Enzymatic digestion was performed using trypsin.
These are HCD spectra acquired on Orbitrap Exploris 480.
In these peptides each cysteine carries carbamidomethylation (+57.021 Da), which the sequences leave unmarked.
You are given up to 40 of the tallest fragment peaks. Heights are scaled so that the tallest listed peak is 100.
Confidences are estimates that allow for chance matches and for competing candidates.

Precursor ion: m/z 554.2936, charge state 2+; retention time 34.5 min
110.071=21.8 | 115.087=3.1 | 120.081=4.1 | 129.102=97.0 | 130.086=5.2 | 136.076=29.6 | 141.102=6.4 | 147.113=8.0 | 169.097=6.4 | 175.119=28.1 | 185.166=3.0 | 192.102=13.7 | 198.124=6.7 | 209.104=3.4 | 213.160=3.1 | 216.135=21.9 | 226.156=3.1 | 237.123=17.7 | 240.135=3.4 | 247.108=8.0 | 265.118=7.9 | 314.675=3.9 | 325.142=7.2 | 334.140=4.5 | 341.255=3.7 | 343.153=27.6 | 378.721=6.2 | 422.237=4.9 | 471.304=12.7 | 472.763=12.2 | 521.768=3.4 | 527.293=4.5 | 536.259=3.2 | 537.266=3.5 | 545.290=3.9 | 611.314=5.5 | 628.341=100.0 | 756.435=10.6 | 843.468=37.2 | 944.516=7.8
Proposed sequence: YTSKPNLER (99%)
Mods: none; Monoisotopic mass: 1106.5720 Da; Mass error: +0.6 ppm; Backbone bonds with an ion: 5 of 8; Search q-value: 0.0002; Termini: one end was not made by the enzyme
Peaks accounted for:
175.119 y1 +R
628.341 y5
314.675 y5²⁺
756.435 y6 +K
378.721 y6²⁺
843.468 y7 +S
422.237 y7²⁺
944.516 y8 +T
472.763 y8²⁺
265.118 b2 +YT
611.314 y5-NH3
247.108 b2-H2O
334.140 b3-H2O
237.123 a2
545.290 parent-H2O²⁺
198.124 int. SK-H2O
216.135 int. SK
226.156 int. KP
136.076 imm. Y